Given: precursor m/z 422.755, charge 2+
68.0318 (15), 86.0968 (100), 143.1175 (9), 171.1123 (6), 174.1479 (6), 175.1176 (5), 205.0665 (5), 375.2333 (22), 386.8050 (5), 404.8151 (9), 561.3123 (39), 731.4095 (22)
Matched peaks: Imm-L/I at 86.0968 | a2 at 143.1175 | b2 at 171.1123 | y1 at 175.1176 | y3 at 375.2333 | y4 at 561.3123 | y6 at 731.4095
Putative peptide: LGLWSLR
Reliability: 99%
Mods: none; Elemental formula: C40H65N11O9; Intensity explained: 84%; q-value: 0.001; Precursor neutral mass: 843.495 Da; Order taken from the database: S5-L6

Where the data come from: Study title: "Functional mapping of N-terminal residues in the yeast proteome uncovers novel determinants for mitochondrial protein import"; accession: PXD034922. Taxon: Saccharomyces cerevisiae. Sample details: strain: BY4741; material: cells; genotype: NAT3-protein A tagged; treatment: bait Nat3p (NatB); extract: IgG affinity purification of translating ribosomes (sel-TRAP). Protease used: trypsin. Instrument: Q Exactive (fragmentation by HCD).